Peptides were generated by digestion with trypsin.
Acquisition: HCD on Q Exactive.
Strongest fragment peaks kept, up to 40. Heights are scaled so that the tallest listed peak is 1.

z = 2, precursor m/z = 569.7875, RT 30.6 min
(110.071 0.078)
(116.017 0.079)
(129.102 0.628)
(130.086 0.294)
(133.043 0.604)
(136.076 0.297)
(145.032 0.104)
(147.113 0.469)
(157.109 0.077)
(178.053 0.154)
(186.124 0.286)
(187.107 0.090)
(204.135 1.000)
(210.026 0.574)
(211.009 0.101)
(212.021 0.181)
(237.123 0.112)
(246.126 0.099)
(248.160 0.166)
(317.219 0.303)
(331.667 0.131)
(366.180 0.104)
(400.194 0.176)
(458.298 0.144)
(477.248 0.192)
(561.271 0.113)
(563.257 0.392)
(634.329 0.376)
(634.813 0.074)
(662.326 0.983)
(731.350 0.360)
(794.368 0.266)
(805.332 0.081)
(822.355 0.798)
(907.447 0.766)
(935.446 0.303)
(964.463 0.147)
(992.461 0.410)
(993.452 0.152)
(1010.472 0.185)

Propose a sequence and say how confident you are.
RNEYVC(cam)LGK, confident

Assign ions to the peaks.
147.113: y1 | 204.135: y2 | 317.219: y3 | 477.248: y4 | 400.194: b3 | 563.257: b4 | 662.326: b5 | 331.667: b5^2 | 822.355: b6 | 935.446: b7 | 992.461: b8 | 129.102: y1-18 | 130.086: y1-17 | 186.124: y2-18 | 187.107: y2-17 | 964.463: y8-18 | 805.332: b6-17 | 634.329: a5 | 907.447: a7 | 561.271: precursor-17^2 | 133.043: Imm-C(cam) | 136.076: Imm-Y